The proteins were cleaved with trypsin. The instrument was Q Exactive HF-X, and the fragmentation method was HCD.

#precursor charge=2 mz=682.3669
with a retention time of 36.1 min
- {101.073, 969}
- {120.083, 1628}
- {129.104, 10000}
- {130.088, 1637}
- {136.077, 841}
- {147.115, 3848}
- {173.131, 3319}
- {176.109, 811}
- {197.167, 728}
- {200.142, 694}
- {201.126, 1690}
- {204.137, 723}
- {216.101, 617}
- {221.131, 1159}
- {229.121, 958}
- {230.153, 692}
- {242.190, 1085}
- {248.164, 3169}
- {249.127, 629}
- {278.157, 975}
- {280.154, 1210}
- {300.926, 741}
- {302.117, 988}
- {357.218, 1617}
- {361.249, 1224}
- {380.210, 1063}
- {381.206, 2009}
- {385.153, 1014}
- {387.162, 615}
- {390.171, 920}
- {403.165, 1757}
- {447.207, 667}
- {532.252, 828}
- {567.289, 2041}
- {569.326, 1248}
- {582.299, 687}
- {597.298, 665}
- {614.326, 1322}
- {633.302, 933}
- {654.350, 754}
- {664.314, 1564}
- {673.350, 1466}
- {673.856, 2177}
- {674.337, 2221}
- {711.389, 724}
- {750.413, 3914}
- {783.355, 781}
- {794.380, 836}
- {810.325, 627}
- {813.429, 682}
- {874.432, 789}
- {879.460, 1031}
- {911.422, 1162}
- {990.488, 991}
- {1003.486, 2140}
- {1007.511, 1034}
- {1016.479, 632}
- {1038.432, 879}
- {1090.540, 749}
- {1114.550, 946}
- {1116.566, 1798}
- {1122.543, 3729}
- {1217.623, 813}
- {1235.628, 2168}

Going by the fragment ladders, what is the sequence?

The precursor m/z of 682.3669 at charge 2+ translates to a neutral mass of 1362.719 Da.

From a start of water plus a proton (19.018), the y ions read from the C-terminal end:
y1 147.115: +128.097 = K
y2 248.164: +101.049 = T
y3 361.249: +113.085 = L/I
y 750.413: +389.164 = an unread stretch
y 879.460: +129.047 = E
y 1007.511: +128.051 = Q
y 1122.543: +115.032 = D
y 1235.628: +113.085 = L/I
Remainder from the last y ion to MH+: 128.10 = K

The b ions, taken from the N-terminus, build up from a proton (1.007):
b2 242.190: +241.183 = possibly K + L/I
b3 357.218: +115.028 = D
b5 614.326: +257.108 = possibly A + W, or E + Q
b7 874.432: +260.106 = possibly L/I + M(+15.99), or P + Y
b8 1003.486: +129.054 = E
b9 1116.566: +113.080 = L/I
b10 1217.623: +101.057 = T
From the final b ion to the full peptide (MH+, water subtracted): 128.09 = K

Sequence with mass gaps: KLDQE(260.106 Da)ELTK. L is written for L/I.

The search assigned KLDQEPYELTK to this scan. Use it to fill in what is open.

PY accounts for the 260.106 gap (calc. 260.116).
Total: 1362.703 Da calculated, 1362.719 Da from the precursor.

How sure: secure
Fragment ions: Q immonium at 101.073 | y1-H2O at 129.104 | y1-NH3 at 130.088 | Y immonium at 136.077 | y1 at 147.115 | int. LD-CO at 201.126 | int. LD at 229.121 | y2-H2O at 230.153 | b2 at 242.190 | y2 at 248.164 | b3 at 357.218 | y3 at 361.249 | int. EPY at 390.171 | b5-NH3 at 597.298 | b5 at 614.326 | precursor-NH3++ at 673.856 | y6 at 750.413 | b7 at 874.432 | y7 at 879.460 | y8-NH3 at 990.488 | b8 at 1003.486 | y8 at 1007.511 | b9 at 1116.566 | y9 at 1122.543 | b10 at 1217.623 | y10 at 1235.628